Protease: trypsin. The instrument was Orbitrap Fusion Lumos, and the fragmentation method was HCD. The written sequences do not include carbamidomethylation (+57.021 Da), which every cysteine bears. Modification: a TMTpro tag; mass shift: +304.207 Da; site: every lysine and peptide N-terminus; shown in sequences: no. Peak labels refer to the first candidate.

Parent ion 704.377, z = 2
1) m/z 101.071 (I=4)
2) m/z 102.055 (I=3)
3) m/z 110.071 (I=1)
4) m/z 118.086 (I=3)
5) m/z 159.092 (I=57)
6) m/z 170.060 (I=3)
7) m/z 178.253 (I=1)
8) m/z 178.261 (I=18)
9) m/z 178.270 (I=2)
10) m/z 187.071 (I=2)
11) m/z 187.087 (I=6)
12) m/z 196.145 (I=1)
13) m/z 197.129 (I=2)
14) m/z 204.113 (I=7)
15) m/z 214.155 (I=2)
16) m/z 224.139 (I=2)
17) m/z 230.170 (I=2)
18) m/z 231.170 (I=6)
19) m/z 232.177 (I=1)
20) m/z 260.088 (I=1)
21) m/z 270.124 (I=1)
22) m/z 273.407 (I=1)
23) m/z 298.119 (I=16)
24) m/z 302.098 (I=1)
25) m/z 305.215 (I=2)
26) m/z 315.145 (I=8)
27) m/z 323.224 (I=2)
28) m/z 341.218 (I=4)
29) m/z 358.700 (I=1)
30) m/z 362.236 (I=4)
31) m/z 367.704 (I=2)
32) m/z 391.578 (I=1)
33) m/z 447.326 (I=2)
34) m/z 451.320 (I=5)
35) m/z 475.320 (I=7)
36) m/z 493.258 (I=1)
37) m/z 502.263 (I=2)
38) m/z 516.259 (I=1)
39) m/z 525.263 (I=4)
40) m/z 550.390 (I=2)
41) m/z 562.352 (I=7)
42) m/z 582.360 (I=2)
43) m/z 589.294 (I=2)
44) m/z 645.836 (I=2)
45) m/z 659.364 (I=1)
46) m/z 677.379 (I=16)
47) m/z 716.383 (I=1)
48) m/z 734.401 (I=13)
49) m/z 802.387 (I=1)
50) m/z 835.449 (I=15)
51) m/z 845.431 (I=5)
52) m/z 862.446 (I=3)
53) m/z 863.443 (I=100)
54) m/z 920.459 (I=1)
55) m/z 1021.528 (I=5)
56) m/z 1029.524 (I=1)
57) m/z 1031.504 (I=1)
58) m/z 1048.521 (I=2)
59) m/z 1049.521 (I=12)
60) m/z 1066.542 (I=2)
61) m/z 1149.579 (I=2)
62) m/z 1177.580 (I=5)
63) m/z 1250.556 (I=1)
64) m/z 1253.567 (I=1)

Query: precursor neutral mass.
From (m/z − 1.00728) × 2 we get 1406.739 Da.

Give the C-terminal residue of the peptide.
Residue: valine (V).

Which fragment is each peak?
118.086 y(1) +V | 231.170 y(2) +L | 362.236 b(1) +G | 475.320 b(2) +L | 562.352 b(3) +S | 677.379 b(4) +D | 734.401 b(5) +G | 863.443 b(6) +E | 1049.521 b(7) +W | 1177.580 b(8) +Q | 341.218 y(3)-H2O | 659.364 b(4)-H2O | 716.383 b(5)-H2O | 845.431 b(6)-H2O | 1031.504 b(7)-H2O | 447.326 a(2) | 835.449 a(6) | 1021.528 a(7) | 1149.579 a(8) | 187.071 int GE | 260.088 int SDG | 302.098 int DGE | 315.145 int WQ | 101.071 Q immonium | 102.055 E immonium | 159.092 W immonium | 305.215 whole tag

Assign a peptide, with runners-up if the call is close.
* GLSDGEWQLV (99%)

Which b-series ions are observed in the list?
b1, b2, b3, b4, b5, b6, b7 and b8.

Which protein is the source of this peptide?
Myoglobin (Mb, P04247), residues 2 to 11.

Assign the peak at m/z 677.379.
The ion at m/z 677.379 is b(4), corresponding to the first 4 residues (GLSD), charge 1+.

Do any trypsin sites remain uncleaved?
No.